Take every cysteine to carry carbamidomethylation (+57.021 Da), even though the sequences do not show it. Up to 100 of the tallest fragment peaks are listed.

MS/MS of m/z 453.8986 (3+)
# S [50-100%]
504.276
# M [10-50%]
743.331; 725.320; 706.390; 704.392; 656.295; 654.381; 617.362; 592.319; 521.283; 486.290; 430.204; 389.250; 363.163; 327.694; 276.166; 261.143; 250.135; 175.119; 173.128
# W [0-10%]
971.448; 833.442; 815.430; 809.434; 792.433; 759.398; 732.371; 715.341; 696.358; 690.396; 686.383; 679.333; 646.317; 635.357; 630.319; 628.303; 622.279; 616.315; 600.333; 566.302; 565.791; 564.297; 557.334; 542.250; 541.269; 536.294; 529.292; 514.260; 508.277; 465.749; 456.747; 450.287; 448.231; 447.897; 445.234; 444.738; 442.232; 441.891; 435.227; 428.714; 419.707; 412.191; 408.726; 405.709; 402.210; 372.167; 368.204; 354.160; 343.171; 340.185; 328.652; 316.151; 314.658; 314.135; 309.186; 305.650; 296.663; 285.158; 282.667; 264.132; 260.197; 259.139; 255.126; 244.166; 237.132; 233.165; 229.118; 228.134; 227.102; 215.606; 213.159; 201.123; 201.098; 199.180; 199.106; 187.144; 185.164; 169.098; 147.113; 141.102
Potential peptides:
1. DRASPESLDLTR, probability 99%
Modified residues: none
Error: -3.7 ppm
From protein: Prospero homeobox protein 1 (Prox1, P48437)
Measured neutral mass: 1358.674 Da
Residues whose order the peaks leave open: D1-A3
Annotation: 504.28 -> y4, 430.20 -> b4, 743.33 -> b7, 704.39 -> y6, 656.30 -> b6, 725.32 -> b7-H2O, 389.25 -> y3, 617.36 -> y5, 173.13 -> internal SL-CO, 276.17 -> y2, 363.16 -> b7-H2O²⁺, 175.12 -> y1, 201.12 -> internal SL, 264.13 -> b5²⁺, 448.23 -> parent-H2O³⁺ 13C, 447.90 -> parent-H2O³⁺, 372.17 -> b7²⁺, 328.65 -> b6²⁺, 227.10 -> internal PE, 412.19 -> b4-H2O, 255.13 -> b5-H2O²⁺, 419.71 -> b8-H2O²⁺, 628.30 -> a6, 309.19 -> y5²⁺, 229.12 -> internal LD, 815.43 -> y7-H2O, 971.45 -> b9, 715.34 -> a7, 686.38 -> y6-H2O, 259.14 -> y2-NH3, 833.44 -> y7, 215.61 -> b4²⁺, 343.17 -> b3, 402.21 -> a4, 316.15 -> internal SLD, 456.75 -> y8-H2O²⁺, 465.75 -> y8²⁺, 199.11 -> internal PE-CO, 428.71 -> b8²⁺, 314.14 -> internal SPE, 600.33 -> y5-NH3

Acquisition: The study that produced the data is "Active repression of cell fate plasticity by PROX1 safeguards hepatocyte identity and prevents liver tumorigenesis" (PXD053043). Source species: Mus musculus. Sample conditions: strain: C57BL/6N; extract: nuclear lysate immunoprecipitation. The enzyme used for digestion was trypsin. Fragment spectra were generated by HCD and measured on Orbitrap Exploris 480.